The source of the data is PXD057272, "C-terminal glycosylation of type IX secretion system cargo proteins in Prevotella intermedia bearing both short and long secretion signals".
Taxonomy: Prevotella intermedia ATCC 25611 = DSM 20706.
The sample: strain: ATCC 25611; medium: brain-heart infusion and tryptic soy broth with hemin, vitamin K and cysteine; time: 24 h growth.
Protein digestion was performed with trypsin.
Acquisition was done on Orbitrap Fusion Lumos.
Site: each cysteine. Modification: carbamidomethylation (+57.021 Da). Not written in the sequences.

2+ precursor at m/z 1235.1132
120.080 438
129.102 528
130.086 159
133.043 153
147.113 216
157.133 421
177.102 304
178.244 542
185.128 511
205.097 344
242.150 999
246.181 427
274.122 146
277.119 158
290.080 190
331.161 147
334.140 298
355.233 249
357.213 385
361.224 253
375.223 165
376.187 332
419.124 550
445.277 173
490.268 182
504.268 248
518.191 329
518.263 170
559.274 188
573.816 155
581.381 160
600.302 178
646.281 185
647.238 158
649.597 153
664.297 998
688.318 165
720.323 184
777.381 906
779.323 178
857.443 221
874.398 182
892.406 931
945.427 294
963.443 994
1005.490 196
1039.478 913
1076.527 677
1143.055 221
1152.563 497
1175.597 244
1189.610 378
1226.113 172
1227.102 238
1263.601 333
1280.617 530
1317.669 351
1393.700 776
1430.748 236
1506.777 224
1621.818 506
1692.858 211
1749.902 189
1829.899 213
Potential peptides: {"AIGFESDKDILQIFDLCEEVK": "99%"}
PTMs: only the fixed ones | Explained intensity: 85% | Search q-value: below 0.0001 | Protein: DNA-directed RNA polymerase (rpoB, K4LMZ7) | Position in protein: 195-215 | Neutral mass: 2468.212 Da | Residues the ladder does not order: A1-I2, F4-E5, S6-D7
Ion assignments: 242.150 -> b3, 664.297 -> y5, 963.443 -> b9, 892.406 -> y7, 1039.478 -> y8, 777.381 -> y6, 1393.700 -> y11, 1076.527 -> b10, 419.124 -> internal CEE, 1280.617 -> y10, 129.102 -> y1-H2O, 185.128 -> b2, 1621.818 -> y13, 1152.563 -> y9, 120.080 -> F immonium, 246.181 -> y2, 157.133 -> a2, 357.213 -> y3-H2O, 1189.610 -> b11, 1317.669 -> b12, 205.097 -> internal GF, 1263.601 -> y10-NH3, 376.187 -> internal IFD, 518.191 -> internal DLCE, 177.102 -> internal GF-CO, 334.140 -> internal GFE, 945.427 -> b9-H2O, 355.233 -> internal ILQ, 504.268 -> y4, 1430.748 -> b13, 1506.777 -> y12, 1143.055 -> y19++, 147.113 -> y1, 1692.858 -> b15, 290.080 -> internal CE, 1749.902 -> y14, 646.281 -> y5-H2O, 720.323 -> b7, 874.398 -> y7-H2O, 490.268 -> a5, 1226.113 -> precursor-H2O++, 518.263 -> b5, 375.223 -> y3, 130.086 -> y1-NH3, 277.119 -> internal FE, 133.043 -> C(cam) immonium, 331.161 -> internal SDK, 274.122 -> internal LC